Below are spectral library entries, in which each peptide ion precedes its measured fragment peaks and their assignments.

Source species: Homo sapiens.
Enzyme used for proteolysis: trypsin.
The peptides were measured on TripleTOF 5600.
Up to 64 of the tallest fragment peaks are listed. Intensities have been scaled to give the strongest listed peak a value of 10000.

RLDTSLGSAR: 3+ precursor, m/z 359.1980
[86.10] 3347 <Imm-L/I>
[136.08] 523
[147.11] 544
[173.14] 659
[175.12] 1580 <y1>
[185.16] 517
[200.14] 2871
[201.13] 746
[228.13] 1103
[244.16] 574
[246.15] 590 <y2>
[252.15] 758 <y5^2>
[286.16] 523
[288.20] 3069
[300.15] 638
[312.17] 892
[332.68] 815
[333.19] 1844 <y3>
[342.17] 1051
[350.21] 580
[350.69] 533
[353.21] 1024
[372.19] 574 <y4-H2O>
[385.22] 2003 <b3>
[390.19] 1752
[390.21] 10000 <y4>
[403.23] 874
[416.29] 595
[468.28] 574
[482.25] 810
[486.25] 632
[486.27] 1930 <b4>
[490.26] 6548
[490.30] 523
[503.29] 3740 <y5>
[504.28] 811
[513.37] 701
[516.31] 632
[517.31] 1453
[517.33] 523
[519.28] 518
[529.28] 689
[533.31] 810
[545.31] 695 <a5>
[555.27] 2462
[555.30] 3401 <b5-H2O>
[562.30] 518
[567.29] 549
[573.30] 6553 <b5>
[604.34] 1218
[604.36] 1471
[609.27] 533
[613.32] 706
[613.34] 1120
[616.37] 574
[618.37] 1046
[664.35] 2057
[686.38] 689 <b6>
Conf.: 99%